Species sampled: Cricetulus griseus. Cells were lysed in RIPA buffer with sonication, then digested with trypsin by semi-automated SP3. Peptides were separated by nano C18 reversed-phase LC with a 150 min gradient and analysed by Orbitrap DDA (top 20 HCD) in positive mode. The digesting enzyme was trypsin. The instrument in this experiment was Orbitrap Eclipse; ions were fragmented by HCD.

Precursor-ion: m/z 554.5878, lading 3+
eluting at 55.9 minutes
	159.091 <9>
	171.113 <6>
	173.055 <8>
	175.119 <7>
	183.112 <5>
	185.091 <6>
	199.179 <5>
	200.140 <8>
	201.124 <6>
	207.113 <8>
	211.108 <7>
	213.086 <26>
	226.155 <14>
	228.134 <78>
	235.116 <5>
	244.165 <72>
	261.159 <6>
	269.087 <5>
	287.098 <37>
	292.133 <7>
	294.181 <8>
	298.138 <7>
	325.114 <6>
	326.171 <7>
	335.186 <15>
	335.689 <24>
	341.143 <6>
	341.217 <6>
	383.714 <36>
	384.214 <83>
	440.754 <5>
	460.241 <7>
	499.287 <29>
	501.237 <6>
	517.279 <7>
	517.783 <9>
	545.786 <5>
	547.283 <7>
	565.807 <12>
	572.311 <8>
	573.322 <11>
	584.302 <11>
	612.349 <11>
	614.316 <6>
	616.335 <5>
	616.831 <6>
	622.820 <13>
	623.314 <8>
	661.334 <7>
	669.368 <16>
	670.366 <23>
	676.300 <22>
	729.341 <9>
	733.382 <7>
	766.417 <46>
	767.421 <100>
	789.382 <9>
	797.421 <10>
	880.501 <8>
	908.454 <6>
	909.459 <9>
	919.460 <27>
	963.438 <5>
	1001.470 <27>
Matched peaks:
  244.165 y2+
  584.302 y5+
  919.460 y8+
  622.820 y11++
  173.055 b2+
  287.098 b3+
  226.155 y2-H2O+
  269.087 b3-H2O+
Rank 1: DGNMPDIPTHPQDPK
Confidence: fairly confident
Molecular formula: C70H108N20O25S; Error: -6.0 ppm; Cleavages seen: 6 of 14; Neutral mass: 1660.742 Da; Stretches of unproven order: D1-G2, P5-I7, P8-H10, P11-D13, P14-K15